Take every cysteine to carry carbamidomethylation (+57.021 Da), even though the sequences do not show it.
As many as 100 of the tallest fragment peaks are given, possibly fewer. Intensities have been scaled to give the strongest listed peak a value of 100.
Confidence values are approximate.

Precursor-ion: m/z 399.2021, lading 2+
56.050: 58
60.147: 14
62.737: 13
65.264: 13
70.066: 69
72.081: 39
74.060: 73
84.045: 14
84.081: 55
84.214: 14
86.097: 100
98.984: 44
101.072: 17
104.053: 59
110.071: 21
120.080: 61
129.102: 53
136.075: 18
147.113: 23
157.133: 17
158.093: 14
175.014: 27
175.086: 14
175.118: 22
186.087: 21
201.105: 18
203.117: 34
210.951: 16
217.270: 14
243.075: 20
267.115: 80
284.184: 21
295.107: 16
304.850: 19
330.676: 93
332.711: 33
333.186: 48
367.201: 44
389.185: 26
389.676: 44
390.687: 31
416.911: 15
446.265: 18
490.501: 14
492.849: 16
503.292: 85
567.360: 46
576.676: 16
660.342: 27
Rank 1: M[Oxidation]FGIGTR (near certain)
Modified residues: oxidation on M1
Calculated mass: 796.3902 Da
Matched intensity: 39%
Cleavages seen: 4 of 6
Precursor neutral mass: 796.390 Da
Residues the ladder does not order: M1-F2, G5-T6
Peak annotations:
74.060 → imm T
86.097 → imm L/I
104.053 → imm M
120.080 → imm F
158.093 → y1-NH3
175.118 → y1
267.115 → a2
295.107 → b2
333.186 → y3
367.201 → parent-CH4SO^2
390.687 → parent-NH3^2
446.265 → y4
503.292 → y5

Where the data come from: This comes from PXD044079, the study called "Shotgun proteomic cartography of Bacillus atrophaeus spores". The material is from Bacillus atrophaeus ATCC 9372. The sample: strain: ATCC 9372; material: spores; extract: SDS-PAGE single band, trypsin digest. The digestion used trypsin. For these measurements the instrument was Q Exactive HF.